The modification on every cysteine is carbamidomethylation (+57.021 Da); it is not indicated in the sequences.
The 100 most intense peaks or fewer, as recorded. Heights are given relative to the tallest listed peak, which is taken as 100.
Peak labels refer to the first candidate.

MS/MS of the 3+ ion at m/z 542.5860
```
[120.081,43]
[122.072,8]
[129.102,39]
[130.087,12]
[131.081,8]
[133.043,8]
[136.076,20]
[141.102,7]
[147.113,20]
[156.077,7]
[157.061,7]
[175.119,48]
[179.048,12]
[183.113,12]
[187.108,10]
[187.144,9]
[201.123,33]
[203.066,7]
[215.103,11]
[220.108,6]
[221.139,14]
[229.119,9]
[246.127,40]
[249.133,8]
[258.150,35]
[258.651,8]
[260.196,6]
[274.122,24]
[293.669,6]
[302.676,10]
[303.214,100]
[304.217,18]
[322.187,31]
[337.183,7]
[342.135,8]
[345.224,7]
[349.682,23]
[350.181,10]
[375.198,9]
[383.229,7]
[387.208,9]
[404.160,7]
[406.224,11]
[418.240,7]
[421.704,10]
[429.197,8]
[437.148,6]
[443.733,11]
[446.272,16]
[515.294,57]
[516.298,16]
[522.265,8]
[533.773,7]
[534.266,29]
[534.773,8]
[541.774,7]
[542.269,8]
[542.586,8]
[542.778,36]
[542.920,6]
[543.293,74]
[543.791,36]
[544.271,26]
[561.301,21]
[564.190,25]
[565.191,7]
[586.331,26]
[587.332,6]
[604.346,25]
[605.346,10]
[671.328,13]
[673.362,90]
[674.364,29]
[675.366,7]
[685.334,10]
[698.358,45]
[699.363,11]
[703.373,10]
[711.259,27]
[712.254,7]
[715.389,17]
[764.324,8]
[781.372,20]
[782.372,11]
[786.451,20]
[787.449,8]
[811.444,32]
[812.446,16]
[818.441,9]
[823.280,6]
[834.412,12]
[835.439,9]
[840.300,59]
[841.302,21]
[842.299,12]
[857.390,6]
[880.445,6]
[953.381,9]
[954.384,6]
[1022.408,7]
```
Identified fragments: imm. F at 120.081; imm. C(cam) at 133.043; y_1 at 175.119; y_4^2 at 258.150; y_4^2+i at 258.651; y_5^2 at 293.669; y_2 at 303.214; y_2+i at 304.217; y_6^2 at 337.183; b_3 at 404.160; y_3 at 418.240; internal CFE at 437.148; y_4 at 515.294; y_4+i at 516.298; precursor^3 at 542.586; precursor^3+i at 542.920; b_4 at 564.190; b_4+i at 565.191; y_5 at 586.331; y_5+i at 587.332; y_6 at 673.362; y_6+i at 674.364; y_6+2i at 675.366; b_5 at 711.259; y_7 at 786.451; y_7+i at 787.449; b_6-NH3 at 823.280; b_6 at 840.300; b_6+i at 841.302; b_6+2i at 842.299; b_7 at 953.381; b_7+i at 954.384; b_8-H2O at 1022.408
Ranked matches:
#1 KDCCFEISAPDKR (secure, 99%)
Modifications: only the fixed ones | Molecular formula: C67H108N20O23S2 | Calculated monoisotopic mass: 1624.7338 Da | Explained intensity: 42% | Backbone bonds with an ion: 10 of 12 | Precursor neutral mass: 1624.736 Da

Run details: Organism of origin: Homo sapiens. The peptides come from proteins digested with trypsin. Spectra were acquired by HCD fragmentation.